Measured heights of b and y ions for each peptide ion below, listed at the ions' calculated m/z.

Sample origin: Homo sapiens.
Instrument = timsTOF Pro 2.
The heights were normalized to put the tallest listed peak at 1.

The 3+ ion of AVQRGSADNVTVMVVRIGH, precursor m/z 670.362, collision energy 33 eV
peak 326.182 / 0.109 y3
peak 393.199 / 0.228 b8^2
peak 406.234 / 0.264 y7^2
peak 450.220 / 0.228 b9^2
peak 455.272 / 0.140 b4
peak 455.768 / 0.236 y8^2
peak 482.283 / 0.173 y4
peak 499.754 / 0.269 b10^2
peak 506.292 / 0.404 y9^2
peak 550.278 / 0.322 b11^2
peak 555.826 / 0.191 y10^2
peak 581.352 / 0.155 y5
peak 599.326 / 0.107 b6
peak 599.812 / 0.302 b12^2
peak 665.333 / 0.203 b13^2
peak 670.361 / 1.000 y12^2
peak 670.363 / 0.761 b7
peak 680.420 / 0.190 y6
peak 714.867 / 0.130 b14^2
peak 785.390 / 0.208 b8
peak 811.461 / 0.505 y7
peak 842.452 / 0.078 b16^2
peak 898.994 / 0.102 b17^2
peak 899.433 / 0.398 b9
peak 910.529 / 0.205 y8
peak 919.986 / 0.140 y17^2
peak 927.504 / 0.119 b18^2
peak 998.501 / 0.122 b10
peak 1011.577 / 0.376 y9
peak 1099.549 / 0.152 b11
peak 1110.645 / 0.107 y10
peak 1198.617 / 0.173 b12
peak 1329.658 / 0.036 b13

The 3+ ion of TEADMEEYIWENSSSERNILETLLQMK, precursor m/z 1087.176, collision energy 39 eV
peak 231.098 / 0.438 b2
peak 302.135 / 0.737 b3
peak 417.162 / 0.681 b4
peak 519.296 / 0.731 y4
peak 677.245 / 0.575 b6
peak 679.895 / 1.000 y11^2
peak 733.428 / 0.194 y6
peak 806.287 / 0.506 b7
peak 831.448 / 0.706 y14^2
peak 931.986 / 0.400 y16^2
peak 969.351 / 0.506 b8
peak 975.554 / 0.538 y8
peak 996.507 / 0.581 y17^2
peak 1029.423 / 0.731 b17^2
peak 1082.435 / 0.575 b9
peak 1089.547 / 0.538 y18^2
peak 1142.987 / 0.406 b19^2
peak 1146.089 / 0.419 y19^2
peak 1199.529 / 0.625 b20^2
peak 1202.681 / 0.294 y10
peak 1227.620 / 0.544 y20^2
peak 1268.514 / 0.419 b10
peak 1292.142 / 0.775 y21^2
peak 1356.663 / 0.800 y22^2
peak 1479.697 / 0.213 y24^2
peak 1515.215 / 0.375 y25^2

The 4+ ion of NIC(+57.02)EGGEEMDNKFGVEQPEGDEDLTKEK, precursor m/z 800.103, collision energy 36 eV
peak 388.165 / 0.690 b3
peak 404.250 / 0.452 y3
peak 618.382 / 0.841 y5
peak 630.801 / 0.857 y11^2
peak 791.319 / 0.793 b14^2
peak 862.452 / 0.381 y7
peak 889.336 / 0.556 b8
peak 905.375 / 1.000 b16^2
peak 977.479 / 0.508 y8
peak 1034.500 / 0.325 y9
peak 1089.513 / 0.500 y19^2
peak 1163.543 / 0.500 y10
peak 1260.595 / 0.476 y11

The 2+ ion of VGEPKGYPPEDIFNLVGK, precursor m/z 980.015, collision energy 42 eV
peak 303.203 / 0.903 y3
peak 530.330 / 1.000 y5
peak 568.309 / 0.667 b6
peak 731.372 / 0.742 b7
peak 1034.552 / 0.807 y9
peak 1169.547 / 0.581 b11
peak 1228.657 / 0.871 y11

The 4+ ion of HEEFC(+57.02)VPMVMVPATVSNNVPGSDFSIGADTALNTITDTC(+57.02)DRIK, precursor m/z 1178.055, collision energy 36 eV
peak 565.244 / 0.500 b9^2
peak 630.764 / 0.634 b10^2
peak 680.298 / 1.000 b11^2
peak 802.319 / 0.665 b6
peak 864.401 / 0.140 b15^2
peak 964.939 / 0.549 b17^2
peak 1021.960 / 0.689 b18^2
peak 1033.015 / 0.537 y19^2
peak 1071.495 / 0.598 b19^2
peak 1129.480 / 0.988 b9
peak 1148.532 / 0.488 b21^2
peak 1164.063 / 0.518 y21^2
peak 1222.610 / 0.408 y10
peak 1284.616 / 0.622 y24^2
peak 1336.653 / 0.451 y11
peak 1359.589 / 0.171 b11
peak 1366.611 / 0.659 b25^2
peak 1491.709 / 0.445 y28^2
peak 1675.812 / 0.293 y32^2

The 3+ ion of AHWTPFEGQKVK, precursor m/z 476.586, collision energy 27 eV
peak 248.619 / 0.611 b4^2
peak 374.276 / 0.307 y3
peak 395.183 / 0.317 b3
peak 466.764 / 0.379 y8^2
peak 496.230 / 1.000 b4
peak 502.335 / 0.314 y4
peak 517.287 / 0.412 y9^2
peak 559.356 / 0.664 y5
peak 593.283 / 0.170 b5
peak 610.327 / 0.177 y10^2
peak 688.399 / 0.664 y6
peak 740.352 / 0.157 b6
peak 835.467 / 0.219 y7
peak 926.416 / 0.147 b8
peak 932.520 / 0.235 y8
peak 1033.568 / 0.147 y9
peak 1054.474 / 0.101 b9

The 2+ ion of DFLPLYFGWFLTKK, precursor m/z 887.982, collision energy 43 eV
peak 263.103 / 0.823 b2
peak 275.208 / 0.430 y2
peak 376.187 / 1.000 b3
peak 376.255 / 0.575 y3
peak 473.239 / 0.602 b4
peak 586.324 / 0.436 b5
peak 636.408 / 0.791 y5
peak 749.387 / 0.387 b6
peak 822.487 / 0.339 y6
peak 879.509 / 0.323 y7
peak 896.455 / 0.355 b7
peak 953.477 / 0.199 b8
peak 1026.577 / 0.693 y8
peak 1189.641 / 0.253 y9
peak 1302.724 / 0.489 y10
peak 1399.708 / 0.156 b11
peak 1399.777 / 0.220 y11

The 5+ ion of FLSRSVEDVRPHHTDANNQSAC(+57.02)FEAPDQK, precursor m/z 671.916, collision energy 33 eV
peak 390.198 / 0.488 y3
peak 487.251 / 0.457 y4
peak 558.288 / 0.580 y5
peak 595.320 / 1.000 b10^2
peak 687.331 / 0.667 y6
peak 819.436 / 0.333 b7
peak 831.429 / 0.586 b14^2
peak 834.399 / 0.519 y7
peak 888.942 / 0.648 b15^2
peak 924.461 / 0.599 b16^2
peak 934.463 / 0.537 b8
peak 981.482 / 0.056 b17^2
peak 994.430 / 0.574 y8
peak 1038.504 / 0.759 b18^2
peak 1065.467 / 0.914 y9
peak 1152.499 / 0.302 y10

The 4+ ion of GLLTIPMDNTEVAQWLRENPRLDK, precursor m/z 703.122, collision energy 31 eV
peak 284.197 / 0.863 b3
peak 385.245 / 0.778 b4
peak 498.329 / 1.000 b5
peak 742.421 / 0.405 y6
peak 763.415 / 0.621 y12^2
peak 812.950 / 0.647 y13^2
peak 877.471 / 0.582 y14^2
peak 1042.530 / 0.503 y17^2
peak 1108.050 / 0.751 y18^2
peak 1156.576 / 0.601 y19^2

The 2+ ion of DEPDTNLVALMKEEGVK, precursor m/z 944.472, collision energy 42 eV
peak 246.181 / 0.801 y2
peak 303.203 / 0.517 y3
peak 432.245 / 0.466 y4
peak 558.204 / 0.267 b5
peak 561.288 / 0.523 y5
peak 672.247 / 0.670 b6
peak 689.383 / 0.472 y6
peak 785.331 / 0.557 b7
peak 820.423 / 0.795 y7
peak 884.400 / 0.580 b8
peak 933.507 / 0.330 y8
peak 955.437 / 1.000 b9
peak 1004.544 / 0.625 y9
peak 1068.521 / 0.477 b10
peak 1103.613 / 0.716 y10
peak 1199.561 / 0.472 b11
peak 1216.697 / 0.307 y11
peak 1327.656 / 0.352 b12
peak 1330.740 / 0.472 y12
peak 1431.788 / 0.222 y13
peak 1456.699 / 0.148 b13
peak 1546.815 / 0.352 y14
peak 1643.867 / 0.290 y15